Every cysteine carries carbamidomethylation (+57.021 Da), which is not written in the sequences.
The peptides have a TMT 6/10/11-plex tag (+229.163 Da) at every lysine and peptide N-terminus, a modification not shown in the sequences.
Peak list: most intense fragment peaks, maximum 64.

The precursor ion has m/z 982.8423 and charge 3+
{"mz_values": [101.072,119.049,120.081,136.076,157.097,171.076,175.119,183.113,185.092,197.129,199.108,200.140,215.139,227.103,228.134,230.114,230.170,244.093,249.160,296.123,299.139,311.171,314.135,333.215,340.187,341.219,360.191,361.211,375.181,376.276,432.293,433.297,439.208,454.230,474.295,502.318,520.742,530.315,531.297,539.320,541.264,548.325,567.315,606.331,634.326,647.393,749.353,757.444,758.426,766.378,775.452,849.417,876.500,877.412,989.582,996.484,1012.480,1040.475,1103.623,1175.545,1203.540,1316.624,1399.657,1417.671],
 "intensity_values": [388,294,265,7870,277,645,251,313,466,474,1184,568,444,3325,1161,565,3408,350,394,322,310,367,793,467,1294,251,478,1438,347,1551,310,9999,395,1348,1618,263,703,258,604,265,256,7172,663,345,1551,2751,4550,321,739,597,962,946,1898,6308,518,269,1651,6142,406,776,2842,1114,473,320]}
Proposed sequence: MLCDQYYLTSPELNLTQVN[Deamidated]GK 0.99
Mods: deamidation on N19
Calculated monoisotopic mass: 2945.4920 Da
Precursor error: +4.4 ppm
Matched intensity: 92%
Backbone bonds with an ion: 17 of 20
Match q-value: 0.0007
Species: Mus musculus
Neutral mass: 2945.505 Da
Explained peaks: y1 at 376.276; y2 at 433.297; y3 at 548.325; y4 at 647.393; y5 at 775.452; y6 at 876.500; y7 at 989.582; y8 at 1103.623; b1 at 361.211; b2 at 474.295; b3 at 634.326; b4 at 749.353; b5 at 877.412; b6 at 1040.475; b7 at 1203.540; b8 at 1316.624; b9 at 1417.671; y3-H2O at 530.315; y3-NH3 at 531.297; y5-NH3 at 758.426; b9-H2O at 1399.657; a1 at 333.215; a3 at 606.331; a5 at 849.417; a6 at 1012.480; a7 at 1175.545; int SP-CO at 157.097; int SP at 185.092; int LT-H2O at 197.129; int PE-CO at 199.108; int LN-CO at 200.140; int LT at 215.139; int PE at 227.103; int LN at 228.134; int TQ at 230.114; int DQ at 244.093; int SPE-H2O at 296.123; int SPE at 314.135; int PEL at 340.187; int LNL at 341.219; int PELN at 454.230; int YYLT at 541.264; int PELNL at 567.315; imm(Q) at 101.072; imm(Y) at 136.076; intact tag at 230.170

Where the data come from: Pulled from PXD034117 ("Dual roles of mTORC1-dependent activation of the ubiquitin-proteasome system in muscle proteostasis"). Species sampled: Mus musculus. Sample conditions: material: skeletal muscle. Digestion was done with trypsin. Instrument used: Q Exactive HF.